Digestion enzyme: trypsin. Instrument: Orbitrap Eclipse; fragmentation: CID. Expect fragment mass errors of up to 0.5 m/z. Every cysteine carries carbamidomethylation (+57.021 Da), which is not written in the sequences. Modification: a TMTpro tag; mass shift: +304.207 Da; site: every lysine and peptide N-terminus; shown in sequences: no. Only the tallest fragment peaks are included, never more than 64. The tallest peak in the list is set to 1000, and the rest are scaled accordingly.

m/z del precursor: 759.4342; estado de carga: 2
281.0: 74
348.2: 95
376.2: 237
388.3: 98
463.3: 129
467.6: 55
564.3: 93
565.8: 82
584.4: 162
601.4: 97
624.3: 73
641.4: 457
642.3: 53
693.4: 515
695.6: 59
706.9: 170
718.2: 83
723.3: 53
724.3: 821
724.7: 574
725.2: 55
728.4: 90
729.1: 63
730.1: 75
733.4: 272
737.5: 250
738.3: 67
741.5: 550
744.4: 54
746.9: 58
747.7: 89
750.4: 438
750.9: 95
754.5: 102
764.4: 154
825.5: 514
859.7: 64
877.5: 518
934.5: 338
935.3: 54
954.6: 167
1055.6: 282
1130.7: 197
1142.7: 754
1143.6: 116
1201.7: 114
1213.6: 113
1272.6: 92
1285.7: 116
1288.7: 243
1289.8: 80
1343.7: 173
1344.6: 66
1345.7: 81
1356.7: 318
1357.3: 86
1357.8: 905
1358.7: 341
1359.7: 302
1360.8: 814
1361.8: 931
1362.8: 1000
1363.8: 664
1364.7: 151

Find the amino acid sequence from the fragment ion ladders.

The precursor's neutral mass is 1516.854 Da, given m/z 759.4342 and charge 2+.

y series, C-terminal residue first, counted from water plus a proton (19.018):
y? 388.3: +369.3 = an open gap
y? 584.4: +196.1 = a mass that would fit P + V
y? 641.4: +57.0 = G
y? 754.5: +113.1 = L/I
y? 825.5: +71.0 = A
y? 954.6: +129.1 = E
y? 1055.6: +101.0 = T
y? 1142.7: +87.1 = S
Going from the last y ion to the whole peptide (MH+): 375.2 = A with the terminal +304.21

From a start of one proton (1.007), the b ions read from the N-terminal end:
b1 376.2: +375.2 = A with the terminal +304.21
b2 463.3: +87.1 = S
b3 564.3: +101.0 = T
b4 693.4: +129.1 = E
b5 764.4: +71.0 = A
b6 877.5: +113.1 = L/I
b7 934.5: +57.0 = G
b9 1130.7: +196.2 = a mass that would fit P + V
b10 1201.7: +71.0 = A
b11 1272.6: +70.9 = A
b12 1343.7: +71.1 = A
What remains between the final b ion and the whole peptide (MH+, less water)? 156.2 = R

That gives ASTEALG<196.2>AAAR; these steps do not settle the rest. Read L as L or I.

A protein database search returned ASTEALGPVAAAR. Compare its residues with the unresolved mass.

PV weighs 196.121, for the gap of 196.2.
Calculated mass 1516.853 Da; observed 1516.854 Da.

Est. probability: 99%
Fragment ions: 1142.7 -> y12; 877.5 -> b6; 693.4 -> b4; 825.5 -> y9; 641.4 -> y7; 750.4 -> prec-H2O(2+); 934.5 -> b7; 1055.6 -> y11; 737.5 -> y8-NH3; 376.2 -> b1; 1130.7 -> b9; 1343.7 -> b12; 954.6 -> y10; 584.4 -> y6; 764.4 -> b5; 463.3 -> b2; 1143.6 -> y12 13C; 1201.7 -> b10; 754.5 -> y8; 388.3 -> y4; 348.2 -> a1; 564.3 -> b3; 1272.6 -> b11; 624.3 -> y7-NH3; 1344.6 -> b12 13C; 642.3 -> y7 13C